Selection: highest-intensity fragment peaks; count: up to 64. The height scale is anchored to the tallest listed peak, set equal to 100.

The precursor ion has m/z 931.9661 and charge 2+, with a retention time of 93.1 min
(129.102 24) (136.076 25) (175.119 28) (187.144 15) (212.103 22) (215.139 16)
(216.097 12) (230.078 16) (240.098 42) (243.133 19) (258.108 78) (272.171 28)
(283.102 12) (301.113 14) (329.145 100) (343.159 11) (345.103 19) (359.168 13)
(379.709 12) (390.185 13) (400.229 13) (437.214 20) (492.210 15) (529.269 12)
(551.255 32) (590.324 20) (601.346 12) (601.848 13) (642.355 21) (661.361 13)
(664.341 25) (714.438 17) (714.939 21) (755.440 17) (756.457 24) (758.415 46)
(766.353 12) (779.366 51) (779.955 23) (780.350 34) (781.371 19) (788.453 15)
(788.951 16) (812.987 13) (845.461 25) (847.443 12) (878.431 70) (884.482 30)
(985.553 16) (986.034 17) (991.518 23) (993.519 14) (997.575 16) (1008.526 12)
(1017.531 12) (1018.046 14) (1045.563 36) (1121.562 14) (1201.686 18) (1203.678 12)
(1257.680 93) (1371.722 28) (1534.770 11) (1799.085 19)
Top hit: (ac)-ASGAYNPYIEIIEQPR
Probability correct: 99%
Could also be: none in contention
Modified residues: acetylation on the N-terminus
Formula: C84H127N21O27
Intensity explained: 37%
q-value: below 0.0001
Protein: Proto-oncogene c-Rel (REL, Q04864)
Protein positions: 2-17
Species: Homo sapiens
Order not fixed by the main ion series: A1-G3, P7-Y8
Peak identities:
- imm(Y), 136.076
- y1, 175.119
- SGA internal, 216.097
- b3-H2O, 240.098
- b3, 258.108
- y2, 272.171
- b4, 329.145
- y3, 400.229
- b5, 492.210
- y4, 529.269
- y5, 642.355
- y6, 755.440
- y7, 884.482
- y8, 997.575
- y10, 1257.680
- y11, 1371.722

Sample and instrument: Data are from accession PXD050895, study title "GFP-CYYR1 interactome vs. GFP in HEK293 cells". The sample was taken from Homo sapiens. The sample: strain: HEK293; material: cell lysate; extract: GFP-Trap affinity pull-down. The protease used was trypsin. The mass spectrometer used was Q Exactive HF-X, with HCD as the fragmentation method.